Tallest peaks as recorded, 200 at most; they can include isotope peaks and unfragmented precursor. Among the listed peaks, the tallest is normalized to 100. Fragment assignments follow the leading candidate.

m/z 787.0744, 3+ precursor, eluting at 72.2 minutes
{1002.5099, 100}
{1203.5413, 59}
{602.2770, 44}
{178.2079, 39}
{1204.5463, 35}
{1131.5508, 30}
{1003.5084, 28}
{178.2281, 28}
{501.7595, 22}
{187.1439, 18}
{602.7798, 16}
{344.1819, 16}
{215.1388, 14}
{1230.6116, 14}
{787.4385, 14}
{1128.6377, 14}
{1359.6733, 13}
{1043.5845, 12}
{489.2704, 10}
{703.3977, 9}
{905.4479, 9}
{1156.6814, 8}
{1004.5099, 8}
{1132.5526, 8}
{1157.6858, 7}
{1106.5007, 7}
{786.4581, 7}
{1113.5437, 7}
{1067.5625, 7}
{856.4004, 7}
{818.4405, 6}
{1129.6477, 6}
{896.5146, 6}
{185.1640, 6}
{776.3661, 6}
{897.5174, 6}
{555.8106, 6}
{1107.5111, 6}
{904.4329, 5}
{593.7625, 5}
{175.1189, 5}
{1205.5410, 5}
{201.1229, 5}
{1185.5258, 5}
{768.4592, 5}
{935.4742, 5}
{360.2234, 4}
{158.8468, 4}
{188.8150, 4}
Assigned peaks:
* 175.1189 = y1
* 185.1640 = a2
* 593.7625 = y10-NH3²⁺
* 602.2770 = y10²⁺
* 602.7798 = y10²⁺ M+1
* 776.3661 = y6
* 896.5146 = b7
* 897.5174 = b7 M+1
* 904.4329 = y7
* 1043.5845 = b8
* 1106.5007 = y9
* 1107.5111 = y9 M+1
* 1156.6814 = b9
* 1157.6858 = b9 M+1
* 1185.5258 = y10-H2O
* 1203.5413 = y10
* 1204.5463 = y10 M+1
* 1205.5410 = y10 M+2
Shortlist: {"VIQK(gg)ALEFIPSDQQNEMVR": 0.90}
Modified residues: a diglycine remnant of ubiquitin on K4
Theoretical neutral mass: 2358.2002 Da
Precursor error: +0.5 ppm
Matched intensity: 34%
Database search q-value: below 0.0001
Organism: Homo sapiens
Neutral mass: 2358.201 Da

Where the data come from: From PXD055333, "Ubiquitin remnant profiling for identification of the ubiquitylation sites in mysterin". The sample under study is from Homo sapiens. Conditions of this sample: strain: HEK293T; material: cells; genotype: mysterin ATPase mutant (K2426A/K2775A) overexpression; extract: K-ε-GG ubiquitin remnant peptide enrichment. Digestion was done with trypsin. The measurements used Orbitrap Fusion Lumos as the mass spectrometer and HCD for fragmentation.